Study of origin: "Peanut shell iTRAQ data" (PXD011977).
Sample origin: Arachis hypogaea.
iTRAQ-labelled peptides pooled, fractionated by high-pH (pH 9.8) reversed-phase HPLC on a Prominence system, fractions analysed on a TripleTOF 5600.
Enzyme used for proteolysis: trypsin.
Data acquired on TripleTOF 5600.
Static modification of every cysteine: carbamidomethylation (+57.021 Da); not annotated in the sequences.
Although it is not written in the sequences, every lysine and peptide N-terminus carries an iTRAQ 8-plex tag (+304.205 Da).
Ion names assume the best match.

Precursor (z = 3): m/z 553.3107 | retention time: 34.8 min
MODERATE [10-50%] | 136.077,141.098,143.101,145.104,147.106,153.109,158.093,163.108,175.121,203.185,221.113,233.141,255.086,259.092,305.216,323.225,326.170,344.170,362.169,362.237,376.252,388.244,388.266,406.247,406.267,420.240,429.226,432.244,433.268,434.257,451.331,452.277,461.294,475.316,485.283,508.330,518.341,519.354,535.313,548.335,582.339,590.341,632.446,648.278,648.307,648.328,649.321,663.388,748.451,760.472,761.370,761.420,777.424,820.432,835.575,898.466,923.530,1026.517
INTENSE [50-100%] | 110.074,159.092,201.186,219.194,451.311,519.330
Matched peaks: 175.121: y1, 432.244: y3, 648.307: y5, 898.466: y7, 1026.517: y8, 406.267: b1, 519.354: b2, 632.446: b3, 760.472: b4, 158.093: y1-NH3, 344.170: y2-NH3, 110.074: immonium H, 159.092: immonium W, 305.216: whole tag
ID: TILQHLSEAWR
Confidence: confident, 99%
Modified residues: only the fixed ones; Molecular formula: C68[13C]7H120N21[15N]O20; Theoretical neutral mass: 1656.9254 Da; Mass error: -9.1 ppm; Explained intensity: 28%; Bond coverage: 7 of 10; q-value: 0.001; Protein's organism: Arachis hypogaea; Neutral mass: 1656.910 Da; Stretches of unproven order: H5-L6, S7-E8, A9-W10